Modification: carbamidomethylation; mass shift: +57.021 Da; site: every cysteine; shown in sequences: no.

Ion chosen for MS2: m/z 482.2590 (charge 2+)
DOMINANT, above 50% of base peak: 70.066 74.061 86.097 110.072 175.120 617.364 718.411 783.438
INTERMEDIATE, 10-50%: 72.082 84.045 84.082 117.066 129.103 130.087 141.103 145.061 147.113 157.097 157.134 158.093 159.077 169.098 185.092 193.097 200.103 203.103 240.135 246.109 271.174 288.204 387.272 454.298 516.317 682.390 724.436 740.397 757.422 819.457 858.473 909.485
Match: SGTTTEVLR
Estimated probability: 99%
PTMs: none
Chemical formula: C39H70N12O16
Calculated mass: 962.5033 Da
Bonds covered: 7 of 8
Protein: Glutamine--fructose-6-phosphate aminotransferase (Isomerizing) (glmS1, A0ABY3YVB5)
Marked peaks: 175.12 [y1 +R] | 288.20 [y2 +L] | 387.27 [y3 +V] | 516.32 [y4 +E] | 617.36 [y5 +T] | 718.41 [y6 +T] | 819.46 [y7 +T] | 145.06 [b2 +SG] | 246.11 [b3 +T] | 158.09 [y1-NH3] | 271.17 [y2-NH3] | 858.47 [y8-H2O] | 117.07 [a2] | 159.08 [GT internal] | 185.09 [TT-H2O internal] | 203.10 [TT internal] | 72.08 [immonium V] | 74.06 [immonium T] | 84.05 [immonium E-H2O] | 86.10 [immonium L/I]

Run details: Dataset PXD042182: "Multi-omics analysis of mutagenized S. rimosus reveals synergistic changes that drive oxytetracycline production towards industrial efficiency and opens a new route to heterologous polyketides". Biological source: Streptomyces rimosus subsp. rimosus. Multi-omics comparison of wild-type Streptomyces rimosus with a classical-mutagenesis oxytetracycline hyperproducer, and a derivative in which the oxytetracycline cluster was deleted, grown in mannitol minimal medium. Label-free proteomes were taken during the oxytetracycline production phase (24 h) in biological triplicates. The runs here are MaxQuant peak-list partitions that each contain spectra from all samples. Recorded for this sample: material: cells. The proteins were cleaved with trypsin. Measurements were performed with Q Exactive HF as the instrument. Note that fragments of known charge are reported as if singly charged.